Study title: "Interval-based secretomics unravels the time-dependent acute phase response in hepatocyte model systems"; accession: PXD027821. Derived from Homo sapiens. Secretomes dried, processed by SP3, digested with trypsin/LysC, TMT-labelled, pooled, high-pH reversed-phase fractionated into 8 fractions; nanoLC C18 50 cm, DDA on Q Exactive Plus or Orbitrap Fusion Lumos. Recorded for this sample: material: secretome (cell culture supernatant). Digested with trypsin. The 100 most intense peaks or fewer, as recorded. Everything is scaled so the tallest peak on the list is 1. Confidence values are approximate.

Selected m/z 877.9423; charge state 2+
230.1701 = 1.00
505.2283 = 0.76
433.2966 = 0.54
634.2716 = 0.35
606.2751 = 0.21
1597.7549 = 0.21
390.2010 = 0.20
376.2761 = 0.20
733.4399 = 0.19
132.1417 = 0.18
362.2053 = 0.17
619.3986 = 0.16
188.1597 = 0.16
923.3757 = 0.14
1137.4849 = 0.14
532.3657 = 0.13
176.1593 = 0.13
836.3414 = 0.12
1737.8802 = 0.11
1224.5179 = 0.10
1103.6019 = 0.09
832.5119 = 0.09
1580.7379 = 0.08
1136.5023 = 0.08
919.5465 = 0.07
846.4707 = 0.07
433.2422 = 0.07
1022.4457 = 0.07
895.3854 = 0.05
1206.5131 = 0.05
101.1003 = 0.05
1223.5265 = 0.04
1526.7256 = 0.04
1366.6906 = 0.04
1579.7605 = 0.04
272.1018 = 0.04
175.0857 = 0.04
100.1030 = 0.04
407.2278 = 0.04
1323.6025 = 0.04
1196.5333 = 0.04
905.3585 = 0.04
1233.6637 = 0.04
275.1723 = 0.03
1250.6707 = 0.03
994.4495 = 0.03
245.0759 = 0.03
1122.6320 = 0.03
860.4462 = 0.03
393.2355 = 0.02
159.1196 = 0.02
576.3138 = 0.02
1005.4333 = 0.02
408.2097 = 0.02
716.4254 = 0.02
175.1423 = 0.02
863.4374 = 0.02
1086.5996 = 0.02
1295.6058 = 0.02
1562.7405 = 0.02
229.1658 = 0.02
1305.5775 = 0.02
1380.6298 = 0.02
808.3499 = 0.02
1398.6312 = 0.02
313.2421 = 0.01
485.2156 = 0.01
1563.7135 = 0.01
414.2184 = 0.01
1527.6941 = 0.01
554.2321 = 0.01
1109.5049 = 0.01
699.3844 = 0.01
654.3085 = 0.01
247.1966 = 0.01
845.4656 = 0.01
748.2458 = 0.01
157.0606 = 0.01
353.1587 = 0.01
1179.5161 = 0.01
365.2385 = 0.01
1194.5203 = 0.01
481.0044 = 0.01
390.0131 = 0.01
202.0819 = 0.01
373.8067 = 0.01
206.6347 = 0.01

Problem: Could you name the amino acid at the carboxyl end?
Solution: Lysine, written K.

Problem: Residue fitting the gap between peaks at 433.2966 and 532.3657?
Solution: Observed difference: 99.0691. Matching residue: valine (V). Residue mass: 99.0684.

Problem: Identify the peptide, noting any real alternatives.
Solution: [+229.1629]-C[+57.0215]DEW[+15.9949]SVNSVGK[+229.1629]
Conf.: highly likely, 90%

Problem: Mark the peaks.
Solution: 202.0819 [int(NS)]; 230.1701 [tag ion]; 245.0759 [int(DE)]; 362.2053 [a1]; 376.2761 [y1]; 390.2010 [b1]; 433.2966 [y2]; 505.2283 [b2]; 532.3657 [y3]; 606.2751 [a3]; 619.3986 [y4]; 634.2716 [b3]; 733.4399 [y5]; 808.3499 [a4]; 832.5119 [y6]; 836.3414 [b4]; 895.3854 [a5]; 905.3585 [b5-H2O]; 919.5465 [y7]; 923.3757 [b5]; 994.4495 [a6]; 1022.4457 [b6]; 1103.6019 [y8-H2O]; 1136.5023 [b7]; 1223.5265 [b8]; 1250.6707 [y9]; 1305.5775 [b9-NH3]

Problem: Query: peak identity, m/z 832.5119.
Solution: Ion y6 is the peak at m/z 832.5119: the last 6 residues (VNSVGK), charge 1+.